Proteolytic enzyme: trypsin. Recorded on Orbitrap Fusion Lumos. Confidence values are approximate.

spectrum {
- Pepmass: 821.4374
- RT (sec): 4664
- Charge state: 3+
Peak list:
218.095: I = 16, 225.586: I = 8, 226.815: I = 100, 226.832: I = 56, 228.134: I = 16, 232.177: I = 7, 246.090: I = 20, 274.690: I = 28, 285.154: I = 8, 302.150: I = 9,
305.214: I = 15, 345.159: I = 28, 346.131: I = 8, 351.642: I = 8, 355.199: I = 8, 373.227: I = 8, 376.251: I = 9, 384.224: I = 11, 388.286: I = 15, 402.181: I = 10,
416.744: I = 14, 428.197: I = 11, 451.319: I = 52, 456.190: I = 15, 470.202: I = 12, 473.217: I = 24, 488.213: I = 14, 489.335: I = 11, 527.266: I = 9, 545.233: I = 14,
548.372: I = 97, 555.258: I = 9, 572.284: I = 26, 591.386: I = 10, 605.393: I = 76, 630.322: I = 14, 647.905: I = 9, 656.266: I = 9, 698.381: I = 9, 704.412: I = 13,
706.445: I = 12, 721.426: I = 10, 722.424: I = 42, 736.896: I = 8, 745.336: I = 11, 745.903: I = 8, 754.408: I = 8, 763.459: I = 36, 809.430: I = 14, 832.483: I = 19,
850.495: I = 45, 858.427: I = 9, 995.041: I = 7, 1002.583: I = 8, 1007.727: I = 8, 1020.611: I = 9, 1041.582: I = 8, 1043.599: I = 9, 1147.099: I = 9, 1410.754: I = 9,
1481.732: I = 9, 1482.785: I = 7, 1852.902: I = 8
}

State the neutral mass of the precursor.
The neutral mass is 2461.290 Da, from (m/z − 1.00728) × 3.

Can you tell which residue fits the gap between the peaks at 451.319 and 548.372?
Subtraction gives 97.053, which matches the residue mass of proline (P) (97.053).

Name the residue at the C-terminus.
Lysine, written K.

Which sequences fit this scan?
NMVGAVVGVQPFGGEGLSGTGPK(tmtpro) - secure, 99%

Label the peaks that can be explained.
218.095: a2
228.134: int(VQ)
246.090: b2
274.690: y2(2+)
285.154: int(GVQ)
302.150: int(PFG)
305.214: intact tag
345.159: b3
373.227: y5-H2O(2+)
384.224: int(VGVQ)
402.181: b4
416.744: y6-H2O(2+)
451.319: y1
456.190: b5-NH3
473.217: b5
488.213: int(PFGGE)
545.233: int(PFGGEG)
548.372: y2
555.258: b6-NH3
572.284: b6
605.393: y3
706.445: y4
754.408: y13(2+)
763.459: y5
809.430: b9-H2O
832.483: y6-H2O
850.495: y6
1002.583: y8-H2O
1410.754: y12
1481.732: b16-H2O

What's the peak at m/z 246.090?
The signal at m/z 246.090 is annotated b2: the first 2 residues (NM), charge 1+.

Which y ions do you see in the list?
y1, y2, y3, y4, y5, y6, y12 and y13.

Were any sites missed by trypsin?
The peptide contains none.

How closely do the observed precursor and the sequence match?
The m/z should be 821.4393 in theory, so the error is -2.3 ppm.